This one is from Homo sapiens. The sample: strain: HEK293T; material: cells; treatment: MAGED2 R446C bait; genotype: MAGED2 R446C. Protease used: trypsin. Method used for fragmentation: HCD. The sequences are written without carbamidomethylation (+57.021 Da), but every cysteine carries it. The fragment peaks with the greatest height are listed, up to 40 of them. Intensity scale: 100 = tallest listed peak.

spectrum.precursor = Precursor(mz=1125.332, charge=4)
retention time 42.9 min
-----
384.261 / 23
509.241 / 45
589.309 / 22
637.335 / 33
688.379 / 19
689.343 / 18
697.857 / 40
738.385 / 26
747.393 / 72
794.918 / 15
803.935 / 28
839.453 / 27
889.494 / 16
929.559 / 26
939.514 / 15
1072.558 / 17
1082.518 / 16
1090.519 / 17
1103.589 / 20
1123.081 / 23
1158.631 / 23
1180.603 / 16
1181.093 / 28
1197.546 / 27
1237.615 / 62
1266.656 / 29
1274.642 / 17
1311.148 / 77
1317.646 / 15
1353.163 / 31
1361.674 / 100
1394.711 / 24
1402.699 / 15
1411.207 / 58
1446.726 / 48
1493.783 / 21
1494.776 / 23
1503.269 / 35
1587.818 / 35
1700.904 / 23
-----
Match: KAAIQTFQNTYQVLAVTFNDTSDQIISGGIDNDIKVWDLR, very high
Modified residues: none; Molecular formula: C200H313N53O65; Calculated monoisotopic mass: 4497.2816 Da; Share of listed intensity explained: 84%; Cleavages seen: 20 of 39; Protein match: U5 small nuclear ribonucleoprotein 40 kDa protein (SNRNP40, Q96DI7); Protein's organism: Homo sapiens; Observed mass: 4497.299 Da; Order not fixed by the main ion series: K1-I4, Q5-T10, S22-I25, S27-I30, N32-D33, I34-K35, W37-R40
Interpreted peaks:
-----
384.261 / 23 <b4>
509.241 / 45 <none>
589.309 / 22 <y4>
637.335 / 33 <y10²⁺>
688.379 / 19 <y5>
689.343 / 18 <b12-NH3²⁺>
697.857 / 40 <b12²⁺>
738.385 / 26 <b13-H2O²⁺>
747.393 / 72 <b13²⁺>
794.918 / 15 <none>
803.935 / 28 <b14²⁺>
839.453 / 27 <b15²⁺>
889.494 / 16 <none>
929.559 / 26 <y7>
939.514 / 15 <b17²⁺>
1072.558 / 17 <y19²⁺>
1082.518 / 16 <none>
1090.519 / 17 <none>
1103.589 / 20 <b10>
1123.081 / 23 <y20²⁺>
1158.631 / 23 <y9>
1180.603 / 16 <y21²⁺>
1181.093 / 28 <none>
1197.546 / 27 <none>
1237.615 / 62 <y22²⁺>
1266.656 / 29 <b11>
1274.642 / 17 <none>
1311.148 / 77 <y23²⁺>
1317.646 / 15 <none>
1353.163 / 31 <y24-NH3²⁺>
1361.674 / 100 <y24²⁺>
1394.711 / 24 <b12>
1402.699 / 15 <y25-NH3²⁺>
1411.207 / 58 <y25²⁺>
1446.726 / 48 <y26²⁺>
1493.783 / 21 <b13>
1494.776 / 23 <b13 iso1>
1503.269 / 35 <y27²⁺>
1587.818 / 35 <y14>
1700.904 / 23 <y15>
-----